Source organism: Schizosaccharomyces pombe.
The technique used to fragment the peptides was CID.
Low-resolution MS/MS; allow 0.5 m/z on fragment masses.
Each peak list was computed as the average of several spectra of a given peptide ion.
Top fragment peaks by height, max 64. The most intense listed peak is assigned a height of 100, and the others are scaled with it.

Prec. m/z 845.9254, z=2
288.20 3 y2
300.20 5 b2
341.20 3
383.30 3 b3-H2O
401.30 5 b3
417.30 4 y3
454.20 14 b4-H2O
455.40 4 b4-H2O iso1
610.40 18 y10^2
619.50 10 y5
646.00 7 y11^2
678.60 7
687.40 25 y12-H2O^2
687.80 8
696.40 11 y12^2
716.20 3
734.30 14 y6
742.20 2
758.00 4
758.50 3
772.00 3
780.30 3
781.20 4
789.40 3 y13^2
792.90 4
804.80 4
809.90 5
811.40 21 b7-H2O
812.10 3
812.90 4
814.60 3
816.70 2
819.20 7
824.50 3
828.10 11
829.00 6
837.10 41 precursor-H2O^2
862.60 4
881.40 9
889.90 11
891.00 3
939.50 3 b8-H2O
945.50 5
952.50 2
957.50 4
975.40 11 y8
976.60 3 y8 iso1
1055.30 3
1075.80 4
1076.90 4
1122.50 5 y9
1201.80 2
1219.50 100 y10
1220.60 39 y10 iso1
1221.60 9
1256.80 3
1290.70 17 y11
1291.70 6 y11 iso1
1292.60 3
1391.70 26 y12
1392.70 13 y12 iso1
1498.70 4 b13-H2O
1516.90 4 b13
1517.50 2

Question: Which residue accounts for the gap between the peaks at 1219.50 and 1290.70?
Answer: Here the gap is 71.20, a match for alanine (A) with its residue mass of 71.04.

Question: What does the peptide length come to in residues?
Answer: The peptide is 14 residues long.

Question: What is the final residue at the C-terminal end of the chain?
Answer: Arginine, R.

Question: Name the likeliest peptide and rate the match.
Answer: IWTAPFLQDSDEIR
Est. probability: 0.99